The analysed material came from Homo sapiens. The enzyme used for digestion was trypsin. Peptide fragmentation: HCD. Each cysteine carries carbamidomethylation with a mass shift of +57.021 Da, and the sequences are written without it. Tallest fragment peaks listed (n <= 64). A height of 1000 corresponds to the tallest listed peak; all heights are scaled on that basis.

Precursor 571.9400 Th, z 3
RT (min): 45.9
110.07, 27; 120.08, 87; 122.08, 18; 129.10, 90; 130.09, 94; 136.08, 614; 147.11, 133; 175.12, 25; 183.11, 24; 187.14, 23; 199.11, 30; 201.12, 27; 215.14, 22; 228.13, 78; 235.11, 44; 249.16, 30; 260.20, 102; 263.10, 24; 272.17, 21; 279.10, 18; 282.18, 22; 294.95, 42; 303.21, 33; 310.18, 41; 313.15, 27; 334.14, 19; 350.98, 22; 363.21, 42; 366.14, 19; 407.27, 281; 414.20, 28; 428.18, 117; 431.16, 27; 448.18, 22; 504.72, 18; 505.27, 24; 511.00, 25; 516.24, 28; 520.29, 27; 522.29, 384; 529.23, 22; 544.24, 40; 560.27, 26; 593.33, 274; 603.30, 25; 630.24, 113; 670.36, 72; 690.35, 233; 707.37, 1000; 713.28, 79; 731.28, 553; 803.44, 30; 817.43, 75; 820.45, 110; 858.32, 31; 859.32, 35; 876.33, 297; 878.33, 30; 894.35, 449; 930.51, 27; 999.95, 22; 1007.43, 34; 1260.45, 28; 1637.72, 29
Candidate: TPSQDSDYINAN(+0.98)FIK, 0.99
Mods: deamidation on N12; Formula: C75H112N18O28; Error: +5.1 ppm; Backbone bonds with an ion: 11 of 14; Protein: Tyrosine-protein phosphatase non-receptor type 12 (PTPN12, Q05209); Precursor neutral mass: 1712.798 Da; Order not shown by the fragments: T1-P2, S3-Q4, S6-D7
Peak identities:
  120.08 imm F
  129.10 y1-H2O
  130.09 y1-NH3
  136.08 imm Y
  147.11 y1
  199.11 b2
  228.13 int. IN
  235.11 int. N(+0.98)F-CO
  260.20 y2
  263.10 int. N(+0.98)F
  279.10 int. DY
  313.15 int. PSQ
  334.14 int. AN(+0.98)F
  407.27 y3
  414.20 b4
  428.18 int. PSQD
  448.18 int. NAN(+0.98)F
  505.27 y4-NH3
  522.29 y4
  529.23 b5
  593.33 y5
  630.24 int. PSQDSD
  690.35 y6-NH3
  707.37 y6
  713.28 b7-H2O
  731.28 b7
  820.45 y7
  876.33 b8-H2O
  894.35 b8
  1007.43 b9